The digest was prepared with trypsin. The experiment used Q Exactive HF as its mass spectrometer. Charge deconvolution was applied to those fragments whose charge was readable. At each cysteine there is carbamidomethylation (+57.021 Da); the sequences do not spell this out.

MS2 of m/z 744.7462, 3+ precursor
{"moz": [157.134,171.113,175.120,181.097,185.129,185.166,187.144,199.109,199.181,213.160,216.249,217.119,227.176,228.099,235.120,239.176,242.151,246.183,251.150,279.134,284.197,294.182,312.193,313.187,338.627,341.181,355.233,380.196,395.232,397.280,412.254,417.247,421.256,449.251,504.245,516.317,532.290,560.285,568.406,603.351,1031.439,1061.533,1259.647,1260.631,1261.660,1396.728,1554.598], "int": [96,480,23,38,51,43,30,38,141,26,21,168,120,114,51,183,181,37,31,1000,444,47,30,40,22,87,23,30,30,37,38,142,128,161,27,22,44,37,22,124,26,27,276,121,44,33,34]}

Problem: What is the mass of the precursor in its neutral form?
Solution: The expression (m/z − 1.00728) × 3 evaluates to 2231.217 Da.

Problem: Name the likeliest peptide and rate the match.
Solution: VAILQPTLHPTSEELSVGNVK (confidence 0.99)

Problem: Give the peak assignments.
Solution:
  171.11 b2+
  284.20 b3+
  1259.65 y12+
  449.25 int. PTLH
  417.25 y4+
  603.35 y6+
  294.18 int. PTL-H2O
  246.18 y2+
  397.28 b4+
  1396.73 y13+
  312.19 int. PTL
  1061.53 y10+
  355.23 int. ILQ
  516.32 y5+

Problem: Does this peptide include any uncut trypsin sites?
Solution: There are none.

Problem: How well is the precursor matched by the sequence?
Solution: From the calculated m/z, 744.7460, an error of +0.3 ppm follows.